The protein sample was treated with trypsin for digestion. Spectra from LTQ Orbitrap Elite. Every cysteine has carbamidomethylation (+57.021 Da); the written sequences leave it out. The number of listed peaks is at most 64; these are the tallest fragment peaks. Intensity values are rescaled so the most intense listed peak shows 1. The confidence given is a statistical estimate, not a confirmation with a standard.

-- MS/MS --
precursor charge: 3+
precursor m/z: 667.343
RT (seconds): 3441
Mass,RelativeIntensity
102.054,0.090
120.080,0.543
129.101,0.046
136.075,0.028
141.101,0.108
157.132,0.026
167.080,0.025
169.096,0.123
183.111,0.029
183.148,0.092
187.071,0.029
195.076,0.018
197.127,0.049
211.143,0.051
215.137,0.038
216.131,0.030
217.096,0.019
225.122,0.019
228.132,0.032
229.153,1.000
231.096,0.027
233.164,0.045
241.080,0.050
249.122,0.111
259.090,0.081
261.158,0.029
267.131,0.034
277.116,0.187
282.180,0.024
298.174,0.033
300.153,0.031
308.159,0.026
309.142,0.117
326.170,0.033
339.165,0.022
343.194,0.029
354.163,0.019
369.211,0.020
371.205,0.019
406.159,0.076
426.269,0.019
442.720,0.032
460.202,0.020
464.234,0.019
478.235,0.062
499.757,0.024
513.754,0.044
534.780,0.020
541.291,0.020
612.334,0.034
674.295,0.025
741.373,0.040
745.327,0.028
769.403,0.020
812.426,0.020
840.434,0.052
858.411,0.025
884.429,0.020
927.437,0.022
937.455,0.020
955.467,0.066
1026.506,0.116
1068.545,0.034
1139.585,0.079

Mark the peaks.
y(2): 229.153
y(3): 343.194
b(2): 169.096
b(3): 282.180
b(4): 369.211
b(6): 612.334
b(7): 741.373
b(8): 840.434
b(9): 955.467
b(9) 2+: 478.235
b(10): 1026.506
b(10) 2+: 513.754
b(11): 1139.585
y(2)-H2O: 211.143
y(3)-NH3: 326.170
b(9)-H2O: 937.455
a(2): 141.101
DA internal: 187.071
SK internal: 216.131
LN internal: 228.132
EE-CO internal: 231.096
LF-CO internal: 233.164
EE-H2O internal: 241.080
FE-CO internal: 249.122
EE internal: 259.090
LF internal: 261.158
FE internal: 277.116
PLS internal: 298.174
DAL internal: 300.153
FEE internal: 406.159
PLSK internal: 426.269
SKDE internal: 460.202
PLSKD internal: 541.291
imm. E: 102.054
imm. F: 120.080

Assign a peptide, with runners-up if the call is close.
APLSKDEVDALFEELNPL, probability 99%